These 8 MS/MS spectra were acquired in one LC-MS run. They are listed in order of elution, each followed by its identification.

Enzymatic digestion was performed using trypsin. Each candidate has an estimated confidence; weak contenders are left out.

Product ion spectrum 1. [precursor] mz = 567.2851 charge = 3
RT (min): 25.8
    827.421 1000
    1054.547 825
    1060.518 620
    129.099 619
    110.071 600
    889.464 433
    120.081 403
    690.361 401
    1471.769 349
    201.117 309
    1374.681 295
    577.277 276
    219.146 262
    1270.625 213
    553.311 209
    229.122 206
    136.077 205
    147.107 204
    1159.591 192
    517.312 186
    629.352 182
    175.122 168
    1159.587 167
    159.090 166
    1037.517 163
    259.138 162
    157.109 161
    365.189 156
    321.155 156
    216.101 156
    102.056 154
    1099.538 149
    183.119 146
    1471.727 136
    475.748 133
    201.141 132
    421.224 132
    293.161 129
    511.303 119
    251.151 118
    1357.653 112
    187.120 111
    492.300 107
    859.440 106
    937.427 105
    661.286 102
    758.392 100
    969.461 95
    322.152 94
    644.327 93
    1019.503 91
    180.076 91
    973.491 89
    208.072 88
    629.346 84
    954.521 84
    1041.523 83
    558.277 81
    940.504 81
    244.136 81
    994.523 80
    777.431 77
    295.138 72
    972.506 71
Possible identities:
- IDPSQVSNTEHAVFR (99%)
Modified residues: none | Theoretical neutral mass: 1698.8325 Da | Precursor neutral mass: 1698.833 Da
Fragment annotation:
    827.421 1000 ?
    1054.547 825 ?
    1060.518 620 y9
    129.099 619 ?
    110.071 600 imm H
    889.464 433 ?
    120.081 403 imm F
    690.361 401 ?
    1471.769 349 ?
    201.117 309 ?
    1374.681 295 y12
    577.277 276 ?
    219.146 262 ?
    1270.625 213 y11-NH3
    553.311 209 ?
    229.122 206 b2
    136.077 205 ?
    147.107 204 ?
    1159.591 192 ?
    517.312 186 ?
    629.352 182 y5
    175.122 168 y1
    1159.587 167 y10
    159.090 166 ?
    1037.517 163 ?
    259.138 162 ?
    157.109 161 y1-H2O
    365.189 156 ?
    321.155 156 ?
    216.101 156 ?
    102.056 154 imm E
    1099.538 149 ?
    183.119 146 ?
    1471.727 136 y13
    475.748 133 ?
    201.141 132 ?
    421.224 132 y7-H2O²⁺
    293.161 129 ?
    511.303 119 ?
    251.151 118 ?
    1357.653 112 y12-NH3
    187.120 111 ?
    492.300 107 y4
    859.440 106 y7
    937.427 105 ?
    661.286 102 ?
    758.392 100 y6
    969.461 95 ?
    322.152 94 ?
    644.327 93 y11²⁺
    1019.503 91 ?
    180.076 91 ?
    973.491 89 y8
    208.072 88 ?
    629.346 84 ?
    954.521 84 ?
    1041.523 83 ?
    558.277 81 ?
    940.504 81 ?
    244.136 81 ?
    994.523 80 ?
    777.431 77 ?
    295.138 72 ?
    972.506 71 ?

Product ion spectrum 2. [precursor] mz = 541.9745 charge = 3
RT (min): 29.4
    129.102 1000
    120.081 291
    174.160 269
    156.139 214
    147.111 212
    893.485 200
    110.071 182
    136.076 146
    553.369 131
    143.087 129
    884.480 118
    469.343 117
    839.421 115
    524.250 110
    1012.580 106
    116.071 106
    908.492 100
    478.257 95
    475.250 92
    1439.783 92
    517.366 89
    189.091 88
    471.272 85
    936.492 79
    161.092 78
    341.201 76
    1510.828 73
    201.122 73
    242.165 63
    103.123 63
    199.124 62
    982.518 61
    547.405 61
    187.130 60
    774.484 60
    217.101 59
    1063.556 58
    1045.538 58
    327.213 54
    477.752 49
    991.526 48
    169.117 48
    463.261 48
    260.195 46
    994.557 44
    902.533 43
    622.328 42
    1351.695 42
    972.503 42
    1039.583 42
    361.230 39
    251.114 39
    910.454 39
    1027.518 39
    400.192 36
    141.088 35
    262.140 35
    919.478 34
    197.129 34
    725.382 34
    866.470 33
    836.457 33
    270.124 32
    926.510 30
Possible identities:
- LASEIAHQSVASLGLK (90%)
Modified residues: none | Theoretical neutral mass: 1622.8992 Da | Precursor neutral mass: 1622.902 Da
Fragment annotation:
    129.102 1000 y1-H2O
    120.081 291 ?
    174.160 269 ?
    156.139 214 ?
    147.111 212 y1
    893.485 200 ?
    110.071 182 imm H
    136.076 146 ?
    553.369 131 ?
    143.087 129 ?
    884.480 118 ?
    469.343 117 ?
    839.421 115 ?
    524.250 110 ?
    1012.580 106 ?
    116.071 106 ?
    908.492 100 ?
    478.257 95 ?
    475.250 92 ?
    1439.783 92 y14
    517.366 89 ?
    189.091 88 ?
    471.272 85 ?
    936.492 79 ?
    161.092 78 ?
    341.201 76 ?
    1510.828 73 y15
    201.122 73 ?
    242.165 63 ?
    103.123 63 ?
    199.124 62 ?
    982.518 61 ?
    547.405 61 ?
    187.130 60 ?
    774.484 60 y8
    217.101 59 ?
    1063.556 58 ?
    1045.538 58 ?
    327.213 54 ?
    477.752 49 ?
    991.526 48 ?
    169.117 48 ?
    463.261 48 ?
    260.195 46 y2
    994.557 44 ?
    902.533 43 y9
    622.328 42 ?
    1351.695 42 ?
    972.503 42 ?
    1039.583 42 y10
    361.230 39 ?
    251.114 39 ?
    910.454 39 ?
    1027.518 39 ?
    400.192 36 ?
    141.088 35 ?
    262.140 35 ?
    919.478 34 b9-H2O
    197.129 34 ?
    725.382 34 ?
    866.470 33 ?
    836.457 33 ?
    270.124 32 ?
    926.510 30 ?

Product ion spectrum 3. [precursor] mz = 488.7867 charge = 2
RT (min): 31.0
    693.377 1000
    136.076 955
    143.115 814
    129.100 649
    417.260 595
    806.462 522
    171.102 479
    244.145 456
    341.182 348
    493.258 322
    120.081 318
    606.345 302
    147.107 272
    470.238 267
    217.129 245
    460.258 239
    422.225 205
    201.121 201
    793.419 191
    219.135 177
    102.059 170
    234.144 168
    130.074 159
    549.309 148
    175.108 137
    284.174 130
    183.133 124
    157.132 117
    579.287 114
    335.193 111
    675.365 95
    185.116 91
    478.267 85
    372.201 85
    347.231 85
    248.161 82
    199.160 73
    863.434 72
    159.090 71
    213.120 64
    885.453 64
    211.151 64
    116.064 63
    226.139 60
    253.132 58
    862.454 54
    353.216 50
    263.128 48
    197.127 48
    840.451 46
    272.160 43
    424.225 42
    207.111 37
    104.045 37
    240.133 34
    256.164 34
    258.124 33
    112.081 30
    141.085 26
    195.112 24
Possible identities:
- GLLSLASSTK (99%)
Modified residues: none | Theoretical neutral mass: 975.5601 Da | Precursor neutral mass: 975.559 Da
Fragment annotation:
    693.377 1000 y7
    136.076 955 ?
    143.115 814 ?
    129.100 649 ?
    417.260 595 ?
    806.462 522 y8
    171.102 479 ?
    244.145 456 ?
    341.182 348 ?
    493.258 322 y5
    120.081 318 ?
    606.345 302 y6
    147.107 272 ?
    470.238 267 ?
    217.129 245 ?
    460.258 239 ?
    422.225 205 y4
    201.121 201 ?
    793.419 191 ?
    219.135 177 ?
    102.059 170 ?
    234.144 168 ?
    130.074 159 ?
    549.309 148 ?
    175.108 137 ?
    284.174 130 ?
    183.133 124 ?
    157.132 117 ?
    579.287 114 ?
    335.193 111 y3
    675.365 95 y7-H2O
    185.116 91 ?
    478.267 85 ?
    372.201 85 ?
    347.231 85 ?
    248.161 82 y2
    199.160 73 ?
    863.434 72 ?
    159.090 71 ?
    213.120 64 ?
    885.453 64 ?
    211.151 64 ?
    116.064 63 ?
    226.139 60 ?
    253.132 58 ?
    862.454 54 ?
    353.216 50 b4-H2O
    263.128 48 ?
    197.127 48 ?
    840.451 46 ?
    272.160 43 internal SLA
    424.225 42 ?
    207.111 37 ?
    104.045 37 ?
    240.133 34 ?
    256.164 34 ?
    258.124 33 ?
    112.081 30 ?
    141.085 26 ?
    195.112 24 ?

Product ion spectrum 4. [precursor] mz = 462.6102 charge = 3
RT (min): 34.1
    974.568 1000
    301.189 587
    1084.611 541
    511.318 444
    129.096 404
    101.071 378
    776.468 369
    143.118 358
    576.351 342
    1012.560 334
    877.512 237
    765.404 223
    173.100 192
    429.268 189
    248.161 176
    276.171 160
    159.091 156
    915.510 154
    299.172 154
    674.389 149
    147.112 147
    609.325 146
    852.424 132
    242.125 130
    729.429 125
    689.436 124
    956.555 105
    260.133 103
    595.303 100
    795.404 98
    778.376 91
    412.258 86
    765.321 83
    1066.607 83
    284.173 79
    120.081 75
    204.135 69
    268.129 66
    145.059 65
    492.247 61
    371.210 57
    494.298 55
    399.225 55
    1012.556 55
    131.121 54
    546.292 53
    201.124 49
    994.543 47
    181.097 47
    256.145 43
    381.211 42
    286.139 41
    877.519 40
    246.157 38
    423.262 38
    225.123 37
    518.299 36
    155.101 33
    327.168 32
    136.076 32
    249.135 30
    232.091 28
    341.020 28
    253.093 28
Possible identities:
- IGIQPTSIFKPGK (98%)
Modified residues: none | Theoretical neutral mass: 1384.8078 Da | Precursor neutral mass: 1384.809 Da
Fragment annotation:
    974.568 1000 y9
    301.189 587 y3
    1084.611 541 y10-H2O
    511.318 444 ?
    129.096 404 ?
    101.071 378 imm Q
    776.468 369 y7
    143.118 358 a2
    576.351 342 y5
    1012.560 334 ?
    877.512 237 y8
    765.404 223 ?
    173.100 192 ?
    429.268 189 ?
    248.161 176 ?
    276.171 160 internal FK
    159.091 156 ?
    915.510 154 ?
    299.172 154 internal GIQ
    674.389 149 internal PTSIFK
    147.112 147 y1
    609.325 146 ?
    852.424 132 ?
    242.125 130 ?
    729.429 125 ?
    689.436 124 y6
    956.555 105 y9-H2O
    260.133 103 ?
    595.303 100 ?
    795.404 98 ?
    778.376 91 ?
    412.258 86 b4
    765.321 83 ?
    1066.607 83 ?
    284.173 79 ?
    120.081 75 imm F
    204.135 69 y2
    268.129 66 internal PTS-H2O
    145.059 65 ?
    492.247 61 ?
    371.210 57 ?
    494.298 55 ?
    399.225 55 internal PTSI
    1012.556 55 ?
    131.121 54 ?
    546.292 53 internal PTSIF
    201.124 49 internal SI
    994.543 47 ?
    181.097 47 ?
    256.145 43 ?
    381.211 42 ?
    286.139 41 internal PTS
    877.519 40 ?
    246.157 38 ?
    423.262 38 ?
    225.123 37 ?
    518.299 36 ?
    155.101 33 ?
    327.168 32 internal QPT
    136.076 32 ?
    249.135 30 ?
    232.091 28 ?
    341.020 28 ?
    253.093 28 ?

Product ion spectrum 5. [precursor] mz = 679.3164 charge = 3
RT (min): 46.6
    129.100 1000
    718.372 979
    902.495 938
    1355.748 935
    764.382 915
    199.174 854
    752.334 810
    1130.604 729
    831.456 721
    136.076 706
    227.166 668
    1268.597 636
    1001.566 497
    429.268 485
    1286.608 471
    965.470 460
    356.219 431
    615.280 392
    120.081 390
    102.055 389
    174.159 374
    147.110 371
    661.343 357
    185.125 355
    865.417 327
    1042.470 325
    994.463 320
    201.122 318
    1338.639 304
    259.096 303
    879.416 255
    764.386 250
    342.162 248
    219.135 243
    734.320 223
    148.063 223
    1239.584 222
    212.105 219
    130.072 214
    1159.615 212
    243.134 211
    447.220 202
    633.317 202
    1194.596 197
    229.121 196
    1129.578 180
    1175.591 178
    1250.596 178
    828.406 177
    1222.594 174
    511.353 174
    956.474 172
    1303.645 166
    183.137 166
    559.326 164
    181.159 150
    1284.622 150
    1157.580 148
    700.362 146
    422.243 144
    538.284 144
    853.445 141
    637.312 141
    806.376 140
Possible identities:
- HPPFSADIEYDPEDYLK (99%)
Modified residues: none | Theoretical neutral mass: 2034.9211 Da | Precursor neutral mass: 2034.927 Da
Fragment annotation:
    129.100 1000 y1-H2O
    718.372 979 ?
    902.495 938 ?
    1355.748 935 ?
    764.382 915 y6
    199.174 854 ?
    752.334 810 b7
    1130.604 729 ?
    831.456 721 ?
    136.076 706 imm Y
    227.166 668 ?
    1268.597 636 ?
    1001.566 497 ?
    429.268 485 ?
    1286.608 471 ?
    965.470 460 ?
    356.219 431 ?
    615.280 392 internal PPFSAD
    120.081 390 imm F
    102.055 389 imm E
    174.159 374 ?
    147.110 371 y1
    661.343 357 ?
    185.125 355 ?
    865.417 327 b8
    1042.470 325 y8
    994.463 320 b9
    201.122 318 ?
    1338.639 304 ?
    259.096 303 ?
    879.416 255 y7
    764.386 250 ?
    342.162 248 ?
    219.135 243 ?
    734.320 223 b7-H2O
    148.063 223 ?
    1239.584 222 ?
    212.105 219 ?
    130.072 214 ?
    1159.615 212 ?
    243.134 211 ?
    447.220 202 ?
    633.317 202 ?
    1194.596 197 ?
    229.121 196 ?
    1129.578 180 ?
    1175.591 178 ?
    1250.596 178 ?
    828.406 177 ?
    1222.594 174 ?
    511.353 174 ?
    956.474 172 ?
    1303.645 166 ?
    183.137 166 ?
    559.326 164 ?
    181.159 150 ?
    1284.622 150 ?
    1157.580 148 ?
    700.362 146 ?
    422.243 144 ?
    538.284 144 y4
    853.445 141 ?
    637.312 141 b6
    806.376 140 ?
Looks chimeric with: LLEVALGTLGNEK (2+, m/z 678.89): 356.219 b3; 447.220 y4; 718.372 y7; 831.456 y8; 902.495 y9; 1001.566 y10; 1130.604 y11

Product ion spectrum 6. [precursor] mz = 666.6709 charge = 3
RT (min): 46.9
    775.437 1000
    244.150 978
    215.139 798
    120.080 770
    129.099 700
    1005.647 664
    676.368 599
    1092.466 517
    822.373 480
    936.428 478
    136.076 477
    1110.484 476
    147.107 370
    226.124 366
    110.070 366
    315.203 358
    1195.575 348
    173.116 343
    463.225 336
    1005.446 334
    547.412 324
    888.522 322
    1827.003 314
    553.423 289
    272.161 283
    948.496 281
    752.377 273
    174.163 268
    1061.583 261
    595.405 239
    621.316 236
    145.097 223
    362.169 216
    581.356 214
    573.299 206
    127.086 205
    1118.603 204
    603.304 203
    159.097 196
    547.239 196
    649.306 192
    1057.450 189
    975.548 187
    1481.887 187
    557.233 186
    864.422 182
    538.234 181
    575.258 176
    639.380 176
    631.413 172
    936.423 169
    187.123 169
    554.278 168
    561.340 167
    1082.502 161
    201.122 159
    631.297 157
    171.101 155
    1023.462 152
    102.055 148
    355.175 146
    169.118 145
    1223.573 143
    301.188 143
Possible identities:
- YERPEFNSSIVDFVAPK (99%)
Modified residues: none | Theoretical neutral mass: 1996.9894 Da | Precursor neutral mass: 1996.991 Da
Fragment annotation:
    775.437 1000 y7
    244.150 978 ?
    215.139 798 ?
    120.080 770 imm F
    129.099 700 ?
    1005.647 664 ?
    676.368 599 y6
    1092.466 517 b9-H2O
    822.373 480 b6
    936.428 478 ?
    136.076 477 imm Y
    1110.484 476 b9
    147.107 370 ?
    226.124 366 ?
    110.070 366 ?
    315.203 358 y3
    1195.575 348 a10
    173.116 343 ?
    463.225 336 ?
    1005.446 334 b8-H2O
    547.412 324 ?
    888.522 322 y8
    1827.003 314 ?
    553.423 289 ?
    272.161 283 ?
    948.496 281 ?
    752.377 273 ?
    174.163 268 ?
    1061.583 261 ?
    595.405 239 ?
    621.316 236 ?
    145.097 223 ?
    362.169 216 internal VDF
    581.356 214 ?
    573.299 206 ?
    127.086 205 ?
    1118.603 204 ?
    603.304 203 ?
    159.097 196 ?
    547.239 196 b9-NH3²⁺
    649.306 192 ?
    1057.450 189 ?
    975.548 187 y9
    1481.887 187 ?
    557.233 186 ?
    864.422 182 ?
    538.234 181 ?
    575.258 176 ?
    639.380 176 ?
    631.413 172 ?
    936.423 169 b7
    187.123 169 ?
    554.278 168 ?
    561.340 167 y5
    1082.502 161 ?
    201.122 159 ?
    631.297 157 ?
    171.101 155 ?
    1023.462 152 b8
    102.055 148 imm E
    355.175 146 ?
    169.118 145 ?
    1223.573 143 b10
    301.188 143 ?

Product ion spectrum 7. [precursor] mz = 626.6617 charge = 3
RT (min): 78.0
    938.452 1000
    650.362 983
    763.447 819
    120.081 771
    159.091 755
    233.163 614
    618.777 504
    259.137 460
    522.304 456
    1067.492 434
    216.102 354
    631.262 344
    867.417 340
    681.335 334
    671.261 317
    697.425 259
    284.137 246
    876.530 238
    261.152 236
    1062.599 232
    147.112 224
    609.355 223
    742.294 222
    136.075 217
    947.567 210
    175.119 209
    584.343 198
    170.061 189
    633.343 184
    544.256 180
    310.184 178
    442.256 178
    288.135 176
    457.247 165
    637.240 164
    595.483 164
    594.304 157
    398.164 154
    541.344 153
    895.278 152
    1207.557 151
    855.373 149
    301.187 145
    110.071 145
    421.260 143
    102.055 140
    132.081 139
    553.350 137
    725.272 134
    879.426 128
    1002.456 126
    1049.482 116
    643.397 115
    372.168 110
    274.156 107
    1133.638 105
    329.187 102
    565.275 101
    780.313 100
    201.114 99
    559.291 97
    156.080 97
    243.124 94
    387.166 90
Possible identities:
- FLPDANSADALLQTFVR (99%)
Modified residues: none | Theoretical neutral mass: 1876.9683 Da | Precursor neutral mass: 1876.963 Da
Fragment annotation:
    938.452 1000 ?
    650.362 983 y5
    763.447 819 y6
    120.081 771 imm F
    159.091 755 ?
    233.163 614 a2
    618.777 504 ?
    259.137 460 ?
    522.304 456 y4
    1067.492 434 ?
    216.102 354 ?
    631.262 344 ?
    867.417 340 ?
    681.335 334 ?
    671.261 317 ?
    697.425 259 ?
    284.137 246 ?
    876.530 238 y7
    261.152 236 ?
    1062.599 232 y9
    147.112 224 ?
    609.355 223 ?
    742.294 222 ?
    136.075 217 ?
    947.567 210 y8
    175.119 209 y1
    584.343 198 ?
    170.061 189 ?
    633.343 184 y5-NH3
    544.256 180 ?
    310.184 178 ?
    442.256 178 ?
    288.135 176 ?
    457.247 165 ?
    637.240 164 ?
    595.483 164 ?
    594.304 157 ?
    398.164 154 internal PDAN
    541.344 153 ?
    895.278 152 ?
    1207.557 151 ?
    855.373 149 ?
    301.187 145 ?
    110.071 145 ?
    421.260 143 y3
    102.055 140 ?
    132.081 139 ?
    553.350 137 ?
    725.272 134 ?
    879.426 128 ?
    1002.456 126 b10
    1049.482 116 ?
    643.397 115 ?
    372.168 110 ?
    274.156 107 ?
    1133.638 105 y10
    329.187 102 ?
    565.275 101 ?
    780.313 100 ?
    201.114 99 ?
    559.291 97 ?
    156.080 97 ?
    243.124 94 ?
    387.166 90 ?

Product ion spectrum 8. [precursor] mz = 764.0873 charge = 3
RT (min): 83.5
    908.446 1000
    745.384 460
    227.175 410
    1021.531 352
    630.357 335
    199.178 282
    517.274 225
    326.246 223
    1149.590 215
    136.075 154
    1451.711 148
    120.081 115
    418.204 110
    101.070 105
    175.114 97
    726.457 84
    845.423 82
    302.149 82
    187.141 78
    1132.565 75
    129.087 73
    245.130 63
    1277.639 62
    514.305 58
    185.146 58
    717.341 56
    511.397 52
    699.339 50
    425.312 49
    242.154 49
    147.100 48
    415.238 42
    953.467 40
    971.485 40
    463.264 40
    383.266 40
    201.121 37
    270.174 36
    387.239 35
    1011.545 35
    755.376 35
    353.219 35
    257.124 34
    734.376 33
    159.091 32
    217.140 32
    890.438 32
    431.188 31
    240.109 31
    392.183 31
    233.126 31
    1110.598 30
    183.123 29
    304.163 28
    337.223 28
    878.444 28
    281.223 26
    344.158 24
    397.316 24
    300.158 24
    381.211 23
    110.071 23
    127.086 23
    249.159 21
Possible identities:
- LLVVGPFLSSQQIYDIVNER (99%)
Modified residues: none | Theoretical neutral mass: 2289.2369 Da | Precursor neutral mass: 2289.240 Da
Fragment annotation:
    908.446 1000 y7
    745.384 460 y6
    227.175 410 b2
    1021.531 352 y8
    630.357 335 y5
    199.178 282 a2
    517.274 225 y4
    326.246 223 b3
    1149.590 215 y9
    136.075 154 imm Y
    1451.711 148 y12
    120.081 115 imm F
    418.204 110 y3
    101.070 105 imm Q
    175.114 97 ?
    726.457 84 b7
    845.423 82 ?
    302.149 82 internal GPF
    187.141 78 ?
    1132.565 75 y9-NH3
    129.087 73 ?
    245.130 63 internal PF
    1277.639 62 y10
    514.305 58 ?
    185.146 58 ?
    717.341 56 ?
    511.397 52 ?
    699.339 50 ?
    425.312 49 b4
    242.154 49 ?
    147.100 48 ?
    415.238 42 ?
    953.467 40 ?
    971.485 40 ?
    463.264 40 ?
    383.266 40 ?
    201.121 37 internal LS
    270.174 36 ?
    387.239 35 ?
    1011.545 35 ?
    755.376 35 ?
    353.219 35 internal VVGP
    257.124 34 internal QQ
    734.376 33 ?
    159.091 32 ?
    217.140 32 ?
    890.438 32 y7-H2O
    431.188 31 internal SSQQ
    240.109 31 ?
    392.183 31 internal IYD
    233.126 31 ?
    1110.598 30 ?
    183.123 29 ?
    304.163 28 y2
    337.223 28 ?
    878.444 28 ?
    281.223 26 ?
    344.158 24 internal SQQ
    397.316 24 a4
    300.158 24 ?
    381.211 23 ?
    110.071 23 ?
    127.086 23 ?
    249.159 21 ?